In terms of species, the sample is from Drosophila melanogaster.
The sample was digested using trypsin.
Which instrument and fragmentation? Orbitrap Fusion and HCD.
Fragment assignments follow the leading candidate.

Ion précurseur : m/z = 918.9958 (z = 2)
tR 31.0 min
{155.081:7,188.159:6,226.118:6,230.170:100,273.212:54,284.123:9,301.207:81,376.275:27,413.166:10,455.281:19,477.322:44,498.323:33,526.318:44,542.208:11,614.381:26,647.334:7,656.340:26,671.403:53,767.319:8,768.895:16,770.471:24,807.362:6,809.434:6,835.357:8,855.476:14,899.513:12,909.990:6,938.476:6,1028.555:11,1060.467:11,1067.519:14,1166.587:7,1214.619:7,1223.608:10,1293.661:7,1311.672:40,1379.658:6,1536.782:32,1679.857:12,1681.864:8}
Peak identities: 376.275 = y1 +K(tmt), 477.322 = y2 +T, 614.381 = y3 +H, 671.403 = y4 +G, 770.471 = y5 +V, 899.513 = y6 +E, 1028.555 = y7 +E, 1214.619 = y9 +GE, 1311.672 = y10 +P, 656.340 = y10++, 1536.782 = y13 +PGA, 768.895 = y13++, 301.207 = b1 +(tmt)-A, 455.281 = b3 +PG, 526.318 = b4 +A, 809.434 = b7 +PGE, 938.476 = b8 +E, 1067.519 = b9 +E, 1166.587 = b10 +V, 1223.608 = b11 +G, 1293.661 = y10-H2O, 647.334 = y10-H2O++, 273.212 = a1, 498.323 = a4, 909.990 = parent-H2O++, 155.081 = int. PG, 226.118 = int. PGA, 284.123 = int. PGE, 413.166 = int. PGEE, 542.208 = int. PGEEE, 230.170 = intact tag
Possible identities:
  (tmt)-APGAPGEEEVGHTK(tmt) (0.99)
Calculated monoisotopic mass: 1835.9783 Da
Bonds covered: 11 of 13
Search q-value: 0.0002
Taxon: Drosophila melanogaster
Order not shown by the fragments: P2-G3, G6-E7